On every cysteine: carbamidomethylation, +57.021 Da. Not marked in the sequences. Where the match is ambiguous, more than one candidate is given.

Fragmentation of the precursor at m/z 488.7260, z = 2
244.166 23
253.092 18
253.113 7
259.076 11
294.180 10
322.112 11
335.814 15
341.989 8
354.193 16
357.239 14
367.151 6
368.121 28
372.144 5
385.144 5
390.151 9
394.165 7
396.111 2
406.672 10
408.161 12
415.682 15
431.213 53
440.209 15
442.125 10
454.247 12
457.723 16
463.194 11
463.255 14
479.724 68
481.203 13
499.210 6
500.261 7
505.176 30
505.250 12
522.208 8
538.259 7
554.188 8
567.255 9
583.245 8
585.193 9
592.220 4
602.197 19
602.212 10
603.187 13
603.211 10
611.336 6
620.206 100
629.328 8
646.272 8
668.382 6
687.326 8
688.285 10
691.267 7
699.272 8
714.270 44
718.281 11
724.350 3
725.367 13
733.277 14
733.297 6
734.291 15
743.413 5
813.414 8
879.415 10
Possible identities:
  N(+0.98)HDHDLPK (0.99)
PTMs: deamidation on N1; Monoisotopic mass: 975.4410 Da; Error: -3.6 ppm; Matched intensity: 46%; Backbone bonds with an ion: 7 of 7; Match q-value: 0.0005; From protein: Large ribosomal subunit protein uL4 (rplD, Q57CQ9)
What each peak is: 244.166 = y2 | 253.092 = b2 | 367.151 = b6++ | 368.121 = b3 | 390.151 = internal-HDH | 406.672 = b7-H2O++ | 415.682 = b7++ | 431.213 = y7++ | 479.724 = parent-H2O++ | 481.203 = internal-DHDL | 505.176 = b4 | 602.197 = b5-H2O | 603.187 = b5-NH3 | 620.206 = b5 | 724.350 = y6 | 733.297 = b6

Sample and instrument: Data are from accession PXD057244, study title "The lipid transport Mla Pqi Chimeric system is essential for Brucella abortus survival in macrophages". This sample is of Brucella abortus origin. Conditions of this sample: material: cell lysate; extract: Strep-tag affinity pull-down of MpcA (MagStrep XT beads). The peptides result from digestion with trypsin. Tandem mass spectra were obtained on timsTOF Pro.